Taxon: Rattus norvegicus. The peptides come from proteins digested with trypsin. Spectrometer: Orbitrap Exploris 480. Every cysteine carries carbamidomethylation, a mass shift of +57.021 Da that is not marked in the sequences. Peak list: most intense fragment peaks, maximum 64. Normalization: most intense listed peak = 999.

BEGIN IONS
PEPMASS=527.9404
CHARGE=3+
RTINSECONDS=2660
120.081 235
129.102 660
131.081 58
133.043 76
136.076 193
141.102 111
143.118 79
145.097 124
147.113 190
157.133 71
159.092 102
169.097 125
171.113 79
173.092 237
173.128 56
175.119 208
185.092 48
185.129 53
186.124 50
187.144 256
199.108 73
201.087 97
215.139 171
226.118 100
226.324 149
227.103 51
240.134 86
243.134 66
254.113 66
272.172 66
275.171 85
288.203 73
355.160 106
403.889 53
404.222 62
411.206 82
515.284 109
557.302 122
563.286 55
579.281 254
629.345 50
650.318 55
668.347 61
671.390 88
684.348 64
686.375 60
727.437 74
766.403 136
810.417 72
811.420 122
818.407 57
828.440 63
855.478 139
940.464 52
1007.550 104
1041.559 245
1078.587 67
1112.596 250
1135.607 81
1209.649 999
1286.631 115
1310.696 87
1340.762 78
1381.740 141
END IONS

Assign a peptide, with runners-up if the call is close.
EAATPAWGLEQRPR
Match probability: 99%

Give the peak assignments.
159.092	immonium W
173.092	a2
175.119	y1
201.087	b2
254.113	b3-H2O
272.172	y2
355.160	b4-H2O
668.347	y5-NH3
855.478	y7
1041.559	y8
1112.596	y9
1209.649	y10
1310.696	y11
1381.740	y12

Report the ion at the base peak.
Peak m/z 1209.649 -> y10: the last 10 residues (PAWGLEQRPR), charge 1+.

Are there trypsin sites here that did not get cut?
None present.